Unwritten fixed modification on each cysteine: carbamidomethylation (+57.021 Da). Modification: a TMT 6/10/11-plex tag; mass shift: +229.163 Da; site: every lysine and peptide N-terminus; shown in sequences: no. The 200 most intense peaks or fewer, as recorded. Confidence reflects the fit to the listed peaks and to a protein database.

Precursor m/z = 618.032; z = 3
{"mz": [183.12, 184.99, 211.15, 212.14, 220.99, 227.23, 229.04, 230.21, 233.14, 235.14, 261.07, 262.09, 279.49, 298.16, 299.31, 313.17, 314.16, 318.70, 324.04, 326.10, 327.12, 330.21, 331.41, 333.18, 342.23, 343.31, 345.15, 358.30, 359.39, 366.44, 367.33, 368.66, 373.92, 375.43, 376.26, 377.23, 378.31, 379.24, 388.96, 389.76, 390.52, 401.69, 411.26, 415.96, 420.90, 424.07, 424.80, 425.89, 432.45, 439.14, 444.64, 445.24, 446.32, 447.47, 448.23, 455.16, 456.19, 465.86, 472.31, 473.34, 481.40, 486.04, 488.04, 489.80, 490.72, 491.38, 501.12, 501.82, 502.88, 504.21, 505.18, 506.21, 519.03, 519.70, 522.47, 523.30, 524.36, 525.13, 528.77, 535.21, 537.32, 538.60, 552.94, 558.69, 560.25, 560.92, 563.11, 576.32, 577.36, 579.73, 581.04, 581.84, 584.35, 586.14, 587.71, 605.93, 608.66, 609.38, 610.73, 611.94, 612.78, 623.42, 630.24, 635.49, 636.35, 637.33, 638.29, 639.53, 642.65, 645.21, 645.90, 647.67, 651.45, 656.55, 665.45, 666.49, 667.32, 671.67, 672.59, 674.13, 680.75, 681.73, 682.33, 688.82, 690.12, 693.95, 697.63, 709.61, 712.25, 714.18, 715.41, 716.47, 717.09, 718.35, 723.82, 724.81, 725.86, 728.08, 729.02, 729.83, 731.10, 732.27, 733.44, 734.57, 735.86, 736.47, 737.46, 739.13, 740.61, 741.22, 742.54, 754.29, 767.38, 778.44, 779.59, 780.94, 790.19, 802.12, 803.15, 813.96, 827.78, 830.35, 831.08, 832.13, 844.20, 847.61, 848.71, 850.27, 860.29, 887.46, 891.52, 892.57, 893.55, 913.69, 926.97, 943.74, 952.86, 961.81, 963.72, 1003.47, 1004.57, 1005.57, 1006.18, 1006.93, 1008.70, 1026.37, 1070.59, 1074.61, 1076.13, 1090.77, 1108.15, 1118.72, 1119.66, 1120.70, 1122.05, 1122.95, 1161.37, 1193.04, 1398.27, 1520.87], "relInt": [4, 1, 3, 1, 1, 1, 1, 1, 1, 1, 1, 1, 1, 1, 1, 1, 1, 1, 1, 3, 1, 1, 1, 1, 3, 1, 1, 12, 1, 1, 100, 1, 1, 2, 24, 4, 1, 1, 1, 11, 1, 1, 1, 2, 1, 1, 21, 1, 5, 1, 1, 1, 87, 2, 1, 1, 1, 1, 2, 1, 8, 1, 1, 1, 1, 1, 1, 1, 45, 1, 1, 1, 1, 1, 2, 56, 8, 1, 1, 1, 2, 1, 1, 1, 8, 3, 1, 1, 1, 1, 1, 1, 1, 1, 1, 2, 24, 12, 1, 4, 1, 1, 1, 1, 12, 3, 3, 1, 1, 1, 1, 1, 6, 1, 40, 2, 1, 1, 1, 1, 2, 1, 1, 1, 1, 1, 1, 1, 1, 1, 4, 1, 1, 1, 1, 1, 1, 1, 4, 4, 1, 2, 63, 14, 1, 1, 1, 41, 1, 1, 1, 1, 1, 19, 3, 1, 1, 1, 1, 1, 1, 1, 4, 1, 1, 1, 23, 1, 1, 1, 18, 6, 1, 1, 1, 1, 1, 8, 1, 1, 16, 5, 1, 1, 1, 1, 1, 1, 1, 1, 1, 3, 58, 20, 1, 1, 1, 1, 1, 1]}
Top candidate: FCQLILDPIFK 99%
Modifications: only the fixed ones; Elemental formula: C83[13C]8H144N16[15N]2O20S; Share of listed intensity explained: 83%; Bonds covered: 7 of 10; Protein: Elongation factor 2 (EEF2, P13639); Position in protein: 289-299; Observed mass: 1851.074 Da
Annotated peaks: 367.33 y4^2+ | 446.32 b5^2+ | 733.44 y4 | 1119.66 b7 | 523.30 y2 | 502.88 b6^2+ | 739.13 b10^2+ | 665.45 b3 or b9^2+ | 608.66 b8^2+ | 376.26 y1 | 848.71 y5 | 424.80 y5^2+ | 1120.70 b7 isotope | 778.44 b4 | 891.52 b5 | 1004.57 b6 | 734.57 y4 isotope | 358.30 y1-H2O | 636.35 y3 | 389.76 b4^2+ | 524.36 y2 isotope | 481.40 y6^2+ | 961.81 y6 | 560.25 b7^2+ | 892.57 b5 isotope | 1005.57 b6 isotope | 715.41 y4-H2O | 779.59 b4 isotope | 415.96 y5-H2O^2+ | 472.31 y6-H2O^2+ | 716.47 y4-H2O isotope | 359.39 y1-H2O isotope

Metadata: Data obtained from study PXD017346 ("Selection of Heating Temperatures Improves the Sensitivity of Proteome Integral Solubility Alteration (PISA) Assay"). The sample analysed here came from Homo sapiens. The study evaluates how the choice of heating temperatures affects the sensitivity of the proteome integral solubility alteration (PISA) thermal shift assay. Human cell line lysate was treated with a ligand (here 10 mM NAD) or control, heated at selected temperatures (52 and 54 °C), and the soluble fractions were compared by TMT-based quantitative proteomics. Lysates reduced (TCEP), alkylated (iodoacetamide), SP3 on-bead Lys-C/trypsin digestion, TMT labelling, pooling, high-pH reversed-phase fractionation into 24 fractions; LC-MS/MS with FAIMS on Orbitrap Fusion. The sample: material: cell line lysate. The sample was digested using trypsin. Recorded with CID fragmentation (instrument: Orbitrap Fusion). Low-resolution MS/MS; allow 0.5 m/z on fragment masses.